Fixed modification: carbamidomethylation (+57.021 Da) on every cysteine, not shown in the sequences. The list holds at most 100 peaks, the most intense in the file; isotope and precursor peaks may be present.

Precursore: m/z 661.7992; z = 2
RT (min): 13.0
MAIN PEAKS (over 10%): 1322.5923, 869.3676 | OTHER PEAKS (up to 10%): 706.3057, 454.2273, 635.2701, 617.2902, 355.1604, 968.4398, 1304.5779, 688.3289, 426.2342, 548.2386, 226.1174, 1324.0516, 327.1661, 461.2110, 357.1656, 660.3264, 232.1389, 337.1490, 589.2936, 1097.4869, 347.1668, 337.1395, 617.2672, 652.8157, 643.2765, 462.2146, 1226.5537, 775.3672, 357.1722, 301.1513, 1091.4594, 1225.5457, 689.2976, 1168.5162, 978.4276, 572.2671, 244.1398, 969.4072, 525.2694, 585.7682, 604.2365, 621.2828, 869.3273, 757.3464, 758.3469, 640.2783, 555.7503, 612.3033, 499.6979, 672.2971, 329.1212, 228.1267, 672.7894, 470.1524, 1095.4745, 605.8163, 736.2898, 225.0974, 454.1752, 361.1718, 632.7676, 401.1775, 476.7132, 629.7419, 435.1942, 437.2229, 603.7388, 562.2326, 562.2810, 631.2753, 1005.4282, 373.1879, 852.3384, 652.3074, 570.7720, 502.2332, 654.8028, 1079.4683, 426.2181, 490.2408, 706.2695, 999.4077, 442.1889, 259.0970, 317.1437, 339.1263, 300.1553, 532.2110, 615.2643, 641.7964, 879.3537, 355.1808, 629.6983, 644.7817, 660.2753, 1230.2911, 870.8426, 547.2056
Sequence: PGAEVYASSNDGR - 0.99
Modified residues: none
Precursor mass error: -4.5 ppm
From protein: Transcription termination factor Rho (rho, B2UQ10)
Position in protein: 462-474
Order not shown by the fragments: G12-R13
Peaks accounted for: 1322.5923 is prec; 869.3676 is y8; 706.3057 is y7; 454.2273 is b5; 635.2701 is y6; 617.2902 is b6; 355.1604 is b4; 968.4398 is y9; 688.3289 is b7; 426.2342 is a5; 548.2386 is y5; 226.1174 is b3; 327.1661 is a4; 461.2110 is y4; 232.1389 is y2; 337.1490 is b4-H2O; 589.2936 is a6; 1097.4869 is y10; 347.1668 is y3; 617.2672 is y6-H2O; 462.2146 is y4 isotope; 1226.5537 is y12 isotope; 357.1722 is internal GAEV; 1091.4594 is b11; 1225.5457 is y12; 1168.5162 is y11; 757.3464 is b8-H2O; 435.1942 is y8^2; 852.3384 is y8-NH3; 1079.4683 is y10-H2O; 300.1553 is internal AEV

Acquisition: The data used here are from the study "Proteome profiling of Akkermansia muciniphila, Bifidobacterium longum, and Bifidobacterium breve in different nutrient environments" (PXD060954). The sample was prepared from Akkermansia muciniphila ATCC BAA-835. Recorded for this sample: strain: ATCC BAA-835; treatment: monoculture; medium: BHI base medium; material: cell pellet; time: 24 h. The proteins were cleaved with trypsin. Mass spectrometer used: timsTOF Pro.